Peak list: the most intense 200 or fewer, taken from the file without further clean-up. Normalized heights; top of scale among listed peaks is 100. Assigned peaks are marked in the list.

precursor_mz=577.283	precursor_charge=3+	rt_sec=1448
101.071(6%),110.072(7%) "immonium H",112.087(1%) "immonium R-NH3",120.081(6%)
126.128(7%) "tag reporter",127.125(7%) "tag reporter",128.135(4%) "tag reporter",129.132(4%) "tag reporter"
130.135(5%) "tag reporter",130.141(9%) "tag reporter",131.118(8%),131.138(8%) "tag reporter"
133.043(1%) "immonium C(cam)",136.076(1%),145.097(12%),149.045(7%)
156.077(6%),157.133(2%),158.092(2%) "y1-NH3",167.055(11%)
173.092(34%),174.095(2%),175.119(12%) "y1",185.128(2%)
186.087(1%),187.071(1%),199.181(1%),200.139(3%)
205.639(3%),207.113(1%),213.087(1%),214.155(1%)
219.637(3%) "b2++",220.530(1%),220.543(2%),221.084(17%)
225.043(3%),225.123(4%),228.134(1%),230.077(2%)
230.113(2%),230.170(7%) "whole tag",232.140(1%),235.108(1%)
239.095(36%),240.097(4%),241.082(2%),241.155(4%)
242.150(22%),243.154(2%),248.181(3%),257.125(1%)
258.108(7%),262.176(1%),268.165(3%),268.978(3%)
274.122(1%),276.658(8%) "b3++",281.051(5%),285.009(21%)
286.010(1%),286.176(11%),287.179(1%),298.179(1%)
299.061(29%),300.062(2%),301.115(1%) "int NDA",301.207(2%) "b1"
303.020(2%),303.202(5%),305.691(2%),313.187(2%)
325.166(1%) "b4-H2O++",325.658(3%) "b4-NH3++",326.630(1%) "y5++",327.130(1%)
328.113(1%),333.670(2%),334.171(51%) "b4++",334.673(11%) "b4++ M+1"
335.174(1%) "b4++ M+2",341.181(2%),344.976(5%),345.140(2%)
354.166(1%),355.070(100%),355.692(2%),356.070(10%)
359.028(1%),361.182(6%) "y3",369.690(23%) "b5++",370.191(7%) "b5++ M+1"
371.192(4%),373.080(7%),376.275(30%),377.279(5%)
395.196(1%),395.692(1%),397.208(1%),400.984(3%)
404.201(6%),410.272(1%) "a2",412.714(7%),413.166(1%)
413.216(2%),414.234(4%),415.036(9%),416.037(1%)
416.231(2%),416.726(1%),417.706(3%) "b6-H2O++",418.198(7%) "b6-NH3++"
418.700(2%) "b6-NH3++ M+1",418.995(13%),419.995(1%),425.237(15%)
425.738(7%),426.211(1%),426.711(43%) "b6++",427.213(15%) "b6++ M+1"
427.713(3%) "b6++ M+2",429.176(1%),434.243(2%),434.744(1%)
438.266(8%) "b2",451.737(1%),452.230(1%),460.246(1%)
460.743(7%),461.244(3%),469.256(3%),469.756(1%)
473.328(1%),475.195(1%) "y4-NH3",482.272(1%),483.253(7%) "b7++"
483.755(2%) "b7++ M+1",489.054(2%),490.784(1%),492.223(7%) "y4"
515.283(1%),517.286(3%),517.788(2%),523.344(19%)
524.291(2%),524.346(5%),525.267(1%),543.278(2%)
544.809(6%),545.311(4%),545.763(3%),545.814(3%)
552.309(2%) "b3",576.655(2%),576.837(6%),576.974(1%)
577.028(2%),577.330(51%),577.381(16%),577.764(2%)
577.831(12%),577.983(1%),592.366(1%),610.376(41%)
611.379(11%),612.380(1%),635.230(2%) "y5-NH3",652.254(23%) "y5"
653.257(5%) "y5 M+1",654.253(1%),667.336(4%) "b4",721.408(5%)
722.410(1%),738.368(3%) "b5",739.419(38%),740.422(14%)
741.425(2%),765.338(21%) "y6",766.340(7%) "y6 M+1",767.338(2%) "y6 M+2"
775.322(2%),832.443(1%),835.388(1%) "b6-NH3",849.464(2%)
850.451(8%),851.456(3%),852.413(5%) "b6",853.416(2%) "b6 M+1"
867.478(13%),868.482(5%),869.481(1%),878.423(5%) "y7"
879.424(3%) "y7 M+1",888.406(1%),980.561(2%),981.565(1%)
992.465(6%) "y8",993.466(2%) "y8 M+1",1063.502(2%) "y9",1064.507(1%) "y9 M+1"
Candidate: [TMT6plex]-AHNDANILC[Carbamidomethyl]MGER, near certain, 99%
PTMs: a TMT 6/10/11-plex tag on the N-terminus and carbamidomethylation on C9
Elemental formula: C67[13C]4H117N22[15N]O23S2
Intensity explained: 31%
Cleavages seen: 11 of 12
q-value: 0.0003
Organism: Oceanidesulfovibrio marinus
Measured neutral mass: 1728.827 Da
Residues whose order the peaks leave open: G11-E12

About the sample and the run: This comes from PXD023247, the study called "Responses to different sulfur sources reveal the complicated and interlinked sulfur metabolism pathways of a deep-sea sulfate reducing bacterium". Sampled organism(s): Oceanidesulfovibrio marinus. Sample conditions: run type: fraction series; strain: CS1; material: cells. The proteins had been digested by trypsin. MS instrument: Q Exactive Plus | fragmentation: HCD.